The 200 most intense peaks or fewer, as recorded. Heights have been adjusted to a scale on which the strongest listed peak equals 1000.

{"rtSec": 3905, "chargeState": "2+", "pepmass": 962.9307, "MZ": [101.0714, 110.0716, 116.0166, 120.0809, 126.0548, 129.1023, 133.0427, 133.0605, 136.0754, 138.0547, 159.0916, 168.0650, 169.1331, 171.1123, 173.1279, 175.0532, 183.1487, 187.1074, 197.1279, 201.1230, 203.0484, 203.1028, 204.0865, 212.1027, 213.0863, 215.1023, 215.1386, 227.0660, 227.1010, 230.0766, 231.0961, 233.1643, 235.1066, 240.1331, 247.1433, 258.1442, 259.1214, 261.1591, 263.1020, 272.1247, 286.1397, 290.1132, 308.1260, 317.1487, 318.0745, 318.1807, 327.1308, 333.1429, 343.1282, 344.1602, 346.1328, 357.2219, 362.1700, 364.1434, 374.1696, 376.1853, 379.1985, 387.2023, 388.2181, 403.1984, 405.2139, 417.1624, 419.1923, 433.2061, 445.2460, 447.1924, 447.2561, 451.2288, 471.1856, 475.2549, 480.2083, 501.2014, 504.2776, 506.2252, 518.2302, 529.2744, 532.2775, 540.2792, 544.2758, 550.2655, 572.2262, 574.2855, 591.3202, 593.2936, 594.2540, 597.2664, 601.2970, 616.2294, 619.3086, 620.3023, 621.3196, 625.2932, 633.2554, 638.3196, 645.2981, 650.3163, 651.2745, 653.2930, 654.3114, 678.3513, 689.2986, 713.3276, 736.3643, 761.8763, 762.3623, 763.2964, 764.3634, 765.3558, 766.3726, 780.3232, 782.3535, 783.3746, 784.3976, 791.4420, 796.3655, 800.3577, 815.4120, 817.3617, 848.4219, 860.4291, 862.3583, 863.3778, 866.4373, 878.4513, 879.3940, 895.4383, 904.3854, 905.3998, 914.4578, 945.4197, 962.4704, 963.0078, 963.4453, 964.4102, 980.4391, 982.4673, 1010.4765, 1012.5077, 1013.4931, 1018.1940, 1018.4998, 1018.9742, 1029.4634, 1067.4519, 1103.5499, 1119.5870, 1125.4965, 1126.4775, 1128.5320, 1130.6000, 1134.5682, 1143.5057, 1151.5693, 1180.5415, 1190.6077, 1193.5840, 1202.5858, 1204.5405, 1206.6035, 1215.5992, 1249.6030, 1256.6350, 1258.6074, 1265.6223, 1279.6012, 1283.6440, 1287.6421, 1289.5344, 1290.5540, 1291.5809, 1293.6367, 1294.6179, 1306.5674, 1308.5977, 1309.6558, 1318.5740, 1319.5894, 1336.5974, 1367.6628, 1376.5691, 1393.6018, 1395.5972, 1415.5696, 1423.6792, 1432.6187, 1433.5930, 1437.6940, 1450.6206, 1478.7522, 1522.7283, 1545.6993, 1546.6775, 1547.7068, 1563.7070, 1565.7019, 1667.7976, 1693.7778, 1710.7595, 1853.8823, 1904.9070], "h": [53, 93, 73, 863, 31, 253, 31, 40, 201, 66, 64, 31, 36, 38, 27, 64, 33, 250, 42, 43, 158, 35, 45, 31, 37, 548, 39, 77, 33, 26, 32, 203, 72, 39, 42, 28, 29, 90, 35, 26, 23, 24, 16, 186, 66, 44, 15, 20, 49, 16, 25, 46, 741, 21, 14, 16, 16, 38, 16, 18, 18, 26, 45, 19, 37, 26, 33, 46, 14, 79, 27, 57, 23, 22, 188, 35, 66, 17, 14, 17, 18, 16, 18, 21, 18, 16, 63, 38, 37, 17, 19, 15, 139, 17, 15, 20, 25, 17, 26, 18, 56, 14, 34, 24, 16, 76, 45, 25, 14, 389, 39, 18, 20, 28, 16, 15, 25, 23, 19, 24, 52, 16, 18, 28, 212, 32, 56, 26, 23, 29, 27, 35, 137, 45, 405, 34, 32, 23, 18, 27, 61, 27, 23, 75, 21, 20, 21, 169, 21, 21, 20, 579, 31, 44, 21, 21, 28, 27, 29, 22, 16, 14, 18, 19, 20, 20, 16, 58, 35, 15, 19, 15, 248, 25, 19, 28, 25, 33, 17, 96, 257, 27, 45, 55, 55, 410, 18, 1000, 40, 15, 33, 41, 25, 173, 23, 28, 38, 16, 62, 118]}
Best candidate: DVFIGSYYTVFDRDNN
Certainty: good
Other candidates: none
Mods: none
Elemental formula: C87H121N21O29
Error: -8.9 ppm
Explained intensity: 63%
Cleavages seen: 12 of 15
Protein: Cathepsin D (Ctsd, P18242)
Observed mass: 1923.847 Da
Stretches of unproven order: D1-V2, R13-N15
Peaks accounted for:
* 1450.6206 = y12
* 120.0809 = F immonium
* 362.1700 = b3
* 1143.5057 = y9
* 215.1023 = b2
* 1433.5930 = y12-NH3
* 980.4391 = y8
* 780.3232 = y6
* 1393.6018 = y11
* 187.1074 = a2
* 1306.5674 = y10
* 879.3940 = y7
* 233.1643 = internal-FI-CO
* 136.0754 = Y immonium
* 518.2302 = y4
* 1563.7070 = y13
* 1126.4775 = y9-NH3
* 633.2554 = y5
* 1376.5691 = y11-NH3
* 261.1591 = internal-FI
* 475.2549 = b4
* 763.2964 = y6-NH3
* 235.1066 = internal-FD-CO
* 532.2775 = b5
* 601.2970 = b6-H2O
* 1289.5344 = y10-NH3
* 501.2014 = y4-NH3
* 1432.6187 = y12-H2O
* 862.3583 = y7-NH3
* 764.3634 = b7-H2O
* 318.1807 = internal-FIG
* 201.1230 = internal-TV
* 247.1433 = internal-VF
* 1546.6775 = y13-NH3
* 133.0605 = y1
* 782.3535 = y13 2+
* 240.1331 = internal-IGS-H2O
* 171.1123 = internal-IG
* 616.2294 = y5-NH3
* 619.3086 = b6
* 263.1020 = internal-FD
* 1545.6993 = y13-H2O
* 447.2561 = a4
* 258.1442 = internal-IGS
* 173.1279 = internal-TV-CO
* 230.0766 = y2-NH3
* 290.1132 = internal-GSY-H2O
* 504.2776 = a5
* 1125.4965 = y9-H2O
* 405.2139 = internal-FIGS
* 1710.7595 = y14
* 344.1602 = b3-H2O
* 308.1260 = internal-GSY
* 327.1308 = internal-YY
* 471.1856 = internal-GSYY

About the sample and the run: Taxon: Mus musculus. Recorded for this sample: extract: 80% acetonitrile supernatant, HLB solid phase extraction, reduced and alkylated peptides. Enzyme field: none; sample not digested. Source instrument: Q Exactive.